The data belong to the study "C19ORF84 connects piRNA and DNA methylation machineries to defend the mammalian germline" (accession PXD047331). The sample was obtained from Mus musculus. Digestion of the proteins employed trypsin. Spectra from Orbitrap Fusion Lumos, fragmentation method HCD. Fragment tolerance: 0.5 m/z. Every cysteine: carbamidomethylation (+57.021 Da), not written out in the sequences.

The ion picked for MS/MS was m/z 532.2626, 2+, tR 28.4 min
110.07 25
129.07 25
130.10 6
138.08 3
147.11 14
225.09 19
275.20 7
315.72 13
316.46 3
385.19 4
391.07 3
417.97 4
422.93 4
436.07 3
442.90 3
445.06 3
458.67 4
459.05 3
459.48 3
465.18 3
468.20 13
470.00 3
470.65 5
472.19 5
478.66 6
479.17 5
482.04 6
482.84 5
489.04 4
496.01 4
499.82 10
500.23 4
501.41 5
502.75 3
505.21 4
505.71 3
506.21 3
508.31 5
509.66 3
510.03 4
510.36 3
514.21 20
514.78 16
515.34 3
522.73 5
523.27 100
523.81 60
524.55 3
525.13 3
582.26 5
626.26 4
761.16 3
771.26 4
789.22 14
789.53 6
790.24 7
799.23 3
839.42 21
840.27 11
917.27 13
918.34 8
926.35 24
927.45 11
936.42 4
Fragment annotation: 129.07: y(1)-H2O | 147.11: y(1) | 225.09: b(2) | 275.20: y(2) | 523.27: precursor-H2O++ | 582.26: y(5) | 626.26: b(7) | 771.26: b(8)-H2O | 789.22: b(8) | 839.42: y(8) | 840.27: y(8) isotope | 917.27: b(9) | 918.34: b(9) isotope | 926.35: y(9) | 927.45: y(9) isotope
Potential peptides:
#1 HSGAESGYKK [0.99]
PTMs: none
Chemical formula: C45H70N14O16
Calculated monoisotopic mass: 1062.5094 Da
Intensity explained: 47%
Bond coverage: 6 of 9
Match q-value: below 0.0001
Precursor neutral mass: 1062.511 Da
Order not fixed by the main ion series: G3-E5, S6-G7